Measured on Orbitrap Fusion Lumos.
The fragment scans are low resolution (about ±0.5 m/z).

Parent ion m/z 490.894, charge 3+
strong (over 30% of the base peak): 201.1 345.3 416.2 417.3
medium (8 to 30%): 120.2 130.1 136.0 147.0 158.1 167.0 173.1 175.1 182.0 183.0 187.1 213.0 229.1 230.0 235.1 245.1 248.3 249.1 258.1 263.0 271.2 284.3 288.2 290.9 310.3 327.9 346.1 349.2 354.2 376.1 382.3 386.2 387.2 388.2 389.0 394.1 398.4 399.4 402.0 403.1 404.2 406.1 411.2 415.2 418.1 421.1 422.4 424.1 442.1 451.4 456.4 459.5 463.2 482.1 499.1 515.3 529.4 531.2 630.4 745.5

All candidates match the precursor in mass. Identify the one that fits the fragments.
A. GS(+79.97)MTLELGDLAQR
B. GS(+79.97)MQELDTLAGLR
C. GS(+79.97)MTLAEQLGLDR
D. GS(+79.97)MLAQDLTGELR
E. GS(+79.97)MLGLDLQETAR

Answer: B (GS(+79.97)MQELDTLAGLR). The b and y ion matches total 3 for A, 8 for B, 3 for C, 4 for D and 2 for E.

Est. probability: 0.90
Also possible: GSMQELDT(+79.97)LAGLR [0.05]
Fragment matches for the leading candidate: 158.1 is y1-NH3+, 175.1 is y1+, 258.1 is b3-H3PO4+, 288.2 is y2+, 345.3 is y3+, 416.2 is y4+, 417.3 is y4+ isotope, 529.4 is y5+, 630.4 is y6+, 745.5 is y7+